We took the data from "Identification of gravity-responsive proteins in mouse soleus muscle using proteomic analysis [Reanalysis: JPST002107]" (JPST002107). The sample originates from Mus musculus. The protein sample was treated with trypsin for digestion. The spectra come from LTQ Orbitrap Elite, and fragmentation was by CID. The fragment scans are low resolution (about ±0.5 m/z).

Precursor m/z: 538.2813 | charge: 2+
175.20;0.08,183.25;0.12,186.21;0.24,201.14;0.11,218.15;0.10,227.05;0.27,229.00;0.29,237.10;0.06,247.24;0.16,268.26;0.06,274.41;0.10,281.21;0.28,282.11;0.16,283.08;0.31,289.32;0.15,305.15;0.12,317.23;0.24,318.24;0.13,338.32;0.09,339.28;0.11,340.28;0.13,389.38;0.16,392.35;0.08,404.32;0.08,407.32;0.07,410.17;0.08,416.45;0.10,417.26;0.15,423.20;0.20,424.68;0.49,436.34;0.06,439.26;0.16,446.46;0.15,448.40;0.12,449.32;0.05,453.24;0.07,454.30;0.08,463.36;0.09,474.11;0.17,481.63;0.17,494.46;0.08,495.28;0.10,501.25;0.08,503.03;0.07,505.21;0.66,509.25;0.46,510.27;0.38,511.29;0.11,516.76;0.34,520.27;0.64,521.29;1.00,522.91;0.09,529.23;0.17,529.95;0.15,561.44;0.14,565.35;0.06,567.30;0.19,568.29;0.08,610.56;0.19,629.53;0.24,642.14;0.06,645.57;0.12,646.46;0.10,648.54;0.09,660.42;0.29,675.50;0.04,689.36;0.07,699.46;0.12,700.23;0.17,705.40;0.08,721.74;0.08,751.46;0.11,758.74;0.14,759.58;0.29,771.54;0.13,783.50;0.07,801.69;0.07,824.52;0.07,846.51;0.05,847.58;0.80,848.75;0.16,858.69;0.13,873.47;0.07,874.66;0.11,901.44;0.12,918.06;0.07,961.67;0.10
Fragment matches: a2 or y2-NH3 = 201.14 | y2 = 218.15 | b2 = 229.00 | y3 = 305.15 | y8(2+) = 424.68 | b4 = 439.26 | y5 = 509.25 | p-H2O(2+) = 529.23 | b5 = 567.30 | b5 M+1 = 568.29 | b7 = 771.54 | y8 = 847.58 | y8 M+1 = 848.75 | y9 = 961.67
Leading candidate: [Carbamyl]-ANPIQGFSAK
Reliability: 85%
Modified residues: carbamylation on the N-terminus; Chemical formula: C47H74N14O15; Monoisotopic mass: 1074.5458 Da; Precursor mass error: +2.1 ppm; Share of listed intensity explained: 23%; Cleavages seen: 6 of 9; From protein: Cytochrome c oxidase subunit 4 isoform 1, mitochondrial (Cox4i1, P19783); Precursor neutral mass: 1074.548 Da; Residues whose order the peaks leave open: P3-I4, G6-F7, A9-K10